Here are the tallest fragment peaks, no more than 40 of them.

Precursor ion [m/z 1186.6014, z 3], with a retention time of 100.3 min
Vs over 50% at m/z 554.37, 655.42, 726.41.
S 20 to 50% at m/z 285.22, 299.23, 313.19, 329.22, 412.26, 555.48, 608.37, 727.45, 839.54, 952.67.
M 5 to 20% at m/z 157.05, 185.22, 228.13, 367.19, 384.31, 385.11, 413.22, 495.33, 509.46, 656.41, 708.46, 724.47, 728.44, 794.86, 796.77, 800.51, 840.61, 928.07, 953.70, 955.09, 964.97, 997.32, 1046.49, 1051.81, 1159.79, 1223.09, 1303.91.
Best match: AIGAVPVPTVMNGGGFGPTGNDYYGNVLLATPQGPR 0.90
Mods: none; Molecular formula: C159H245N43O48S; Error: +1.4 ppm; Explained intensity: 78%; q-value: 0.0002; Observed mass: 3556.782 Da; Order not shown by the fragments: A1-I2, G3-A4, P8-N26, P32-Q33, G34-R36
Assigned peaks: b(2) (185.22), a(4) (285.22), b(4) (313.19), y(3) (329.22), a(5) (384.31), b(5) (412.26), b(5) iso1 (413.22), b(6) (509.46), y(5) (554.37), y(5) iso1 (555.48), b(7) (608.37), y(6) (655.42), y(6) iso1 (656.41), y(7)-H2O (708.46), y(7) (726.41), y(7) iso1 (727.45), y(8) (839.54), y(8) iso1 (840.61), y(9) (952.67), y(9) iso1 (953.70), y(10) (1051.81), b(24)-H2O++ (1159.79), b(27)++ (1303.91)

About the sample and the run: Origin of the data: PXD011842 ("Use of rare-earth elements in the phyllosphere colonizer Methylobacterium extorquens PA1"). Taxon: Methylorubrum extorquens PA1. Sample conditions: strain: PA1; material: bacterial cells. The digesting enzyme was trypsin. Spectra were recorded on Orbitrap Fusion using HCD fragmentation. Fragment masses are of low resolution, good to about 0.5 m/z.